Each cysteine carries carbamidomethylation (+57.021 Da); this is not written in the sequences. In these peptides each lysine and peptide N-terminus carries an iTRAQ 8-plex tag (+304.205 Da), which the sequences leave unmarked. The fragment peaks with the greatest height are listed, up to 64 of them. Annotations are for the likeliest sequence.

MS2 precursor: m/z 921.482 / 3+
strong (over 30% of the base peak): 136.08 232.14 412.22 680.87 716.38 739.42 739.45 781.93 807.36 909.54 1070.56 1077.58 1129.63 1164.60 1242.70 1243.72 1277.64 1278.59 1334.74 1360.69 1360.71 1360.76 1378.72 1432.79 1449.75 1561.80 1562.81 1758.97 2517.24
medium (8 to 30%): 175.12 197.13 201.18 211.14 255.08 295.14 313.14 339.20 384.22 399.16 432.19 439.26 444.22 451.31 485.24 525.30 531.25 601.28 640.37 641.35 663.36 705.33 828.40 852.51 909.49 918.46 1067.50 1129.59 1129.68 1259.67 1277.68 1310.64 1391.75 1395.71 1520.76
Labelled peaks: Imm-Y 136.08 | b4 739.42 | y7 807.36 | b9 1242.70 | b8 1129.63 | b6 909.54 | y2 232.14 | b5 852.51 | y5 531.25 | y1 175.12 | y9 1067.50 | b3 640.37 | y16-18^2 918.46 | y13 1520.76 | y4 444.22 | internal-PLQ 339.20
ID: STFVIGYGLPLQDFLFESPDGR
Match confidence: confident
Modifications: only the fixed ones | Calculated monoisotopic mass: 2761.4270 Da | Cleavages seen: 12 of 21 | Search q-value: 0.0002 | Order not shown by the fragments: S1-F3, Y7-G8, P10-D13, F14-L15, F16-E17, P19-D20

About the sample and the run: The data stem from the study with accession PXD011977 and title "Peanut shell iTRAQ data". This one is from Arachis hypogaea. Protein cleavage by trypsin. The peptides were measured on TripleTOF 5600.